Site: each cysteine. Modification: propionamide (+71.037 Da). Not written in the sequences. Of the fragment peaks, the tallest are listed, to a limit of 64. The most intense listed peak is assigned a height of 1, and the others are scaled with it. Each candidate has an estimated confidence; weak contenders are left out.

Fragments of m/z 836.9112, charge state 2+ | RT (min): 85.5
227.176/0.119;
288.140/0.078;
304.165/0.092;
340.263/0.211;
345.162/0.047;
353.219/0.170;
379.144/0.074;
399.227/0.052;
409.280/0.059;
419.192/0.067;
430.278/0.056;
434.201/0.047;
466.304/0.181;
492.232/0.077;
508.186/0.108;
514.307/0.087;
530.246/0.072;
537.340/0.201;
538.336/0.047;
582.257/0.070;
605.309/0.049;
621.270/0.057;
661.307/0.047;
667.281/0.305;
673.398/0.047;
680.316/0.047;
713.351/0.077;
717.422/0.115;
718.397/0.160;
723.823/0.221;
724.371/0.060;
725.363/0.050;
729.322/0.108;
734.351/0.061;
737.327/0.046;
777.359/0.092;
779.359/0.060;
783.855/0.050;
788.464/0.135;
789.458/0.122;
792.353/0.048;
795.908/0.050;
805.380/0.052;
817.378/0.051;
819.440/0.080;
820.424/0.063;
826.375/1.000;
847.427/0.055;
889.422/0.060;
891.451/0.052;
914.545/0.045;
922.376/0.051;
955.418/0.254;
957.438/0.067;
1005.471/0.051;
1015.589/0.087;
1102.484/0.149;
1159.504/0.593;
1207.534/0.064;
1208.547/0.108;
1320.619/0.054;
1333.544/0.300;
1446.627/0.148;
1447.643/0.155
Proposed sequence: ILLCGFEPFYDER [confident, 99%]
Modifications: only the fixed ones | Calculated mass: 1671.7967 Da | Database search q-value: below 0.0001 | Protein: Calcium/calmodulin-dependent protein kinase type IV (CAMK4, Q16566) | Specificity: one end was not made by the enzyme
Assignments: 227.176 -> b(2), 288.140 -> int. LC, 304.165 -> y(2), 340.263 -> b(3), 345.162 -> int. LCG, 379.144 -> int. CGF, 419.192 -> y(3), 492.232 -> int. LCGF, 508.186 -> int. CGFE, 514.307 -> b(4), 582.257 -> y(4), 667.281 -> y(10)^2+, 718.397 -> b(6), 723.823 -> y(11)^2+, 729.322 -> y(5), 826.375 -> y(6), 955.418 -> y(7), 1102.484 -> y(8), 1159.504 -> y(9), 1333.544 -> y(10), 1446.627 -> y(11), 1447.643 -> y(11) M+1

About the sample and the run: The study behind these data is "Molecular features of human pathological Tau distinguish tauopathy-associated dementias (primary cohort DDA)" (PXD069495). Organism(s): Homo sapiens. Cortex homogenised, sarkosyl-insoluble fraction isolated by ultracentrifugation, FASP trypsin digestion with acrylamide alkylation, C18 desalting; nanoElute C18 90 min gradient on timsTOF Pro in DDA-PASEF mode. Conditions of this sample: material: cerebral cortex; clinical group: chronic traumatic encephalopathy; extract: sarkosyl-insoluble fraction. Protease: trypsin. Which instrument? timsTOF Pro.